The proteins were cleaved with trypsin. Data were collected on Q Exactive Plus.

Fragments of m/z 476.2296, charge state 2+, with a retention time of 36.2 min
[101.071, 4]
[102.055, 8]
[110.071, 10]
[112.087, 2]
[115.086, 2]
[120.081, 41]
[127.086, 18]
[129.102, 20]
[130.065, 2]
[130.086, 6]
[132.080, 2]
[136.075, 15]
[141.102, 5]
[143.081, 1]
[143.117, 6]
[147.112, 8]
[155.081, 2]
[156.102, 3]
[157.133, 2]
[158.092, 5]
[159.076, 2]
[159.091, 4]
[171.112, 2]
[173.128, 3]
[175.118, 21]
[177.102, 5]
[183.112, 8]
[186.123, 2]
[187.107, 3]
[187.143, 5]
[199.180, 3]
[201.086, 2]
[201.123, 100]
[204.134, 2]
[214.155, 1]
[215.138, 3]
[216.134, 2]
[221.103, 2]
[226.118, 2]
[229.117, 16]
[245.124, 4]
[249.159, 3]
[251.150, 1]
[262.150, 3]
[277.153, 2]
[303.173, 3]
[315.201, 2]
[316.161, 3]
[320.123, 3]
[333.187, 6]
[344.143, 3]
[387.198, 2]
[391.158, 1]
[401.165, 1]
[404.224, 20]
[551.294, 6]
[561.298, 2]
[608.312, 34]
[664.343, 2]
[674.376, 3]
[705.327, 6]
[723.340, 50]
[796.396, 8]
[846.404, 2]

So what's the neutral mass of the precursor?
950.445 Da, found by subtracting 1.00728 from the m/z and multiplying the difference by 2.

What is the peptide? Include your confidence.
1. DLDGFAASR 99%

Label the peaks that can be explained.
| m/z | ion |
|---|---|
| 112.087 | immonium R-17 |
| 115.086 | int AA-28 |
| 120.081 | immonium F |
| 143.081 | int AA |
| 158.092 | y1-17 |
| 159.076 | int AS |
| 175.118 | y1 |
| 201.123 | a2 |
| 229.117 | b2 |
| 245.124 | y2-17 |
| 262.150 | y2 |
| 316.161 | y3-17 |
| 320.123 | int DGF |
| 333.187 | y3 |
| 344.143 | b3 |
| 387.198 | y4-17 |
| 391.158 | int DGFA |
| 401.165 | b4 |
| 404.224 | y4 |
| 551.294 | y5 |
| 608.312 | y6 |
| 705.327 | y7-18 |
| 723.340 | y7 |

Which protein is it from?
Uncharacterized protein (PHATRDRAFT_21420, B7G2T3), residues 138 to 146.

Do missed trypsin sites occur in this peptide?
Zero missed sites.

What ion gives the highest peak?
m/z 201.123 is a2: the first 2 residues (DL), charge 1+, minus CO.

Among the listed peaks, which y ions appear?
y1, y2, y3, y4, y5, y6 and y7.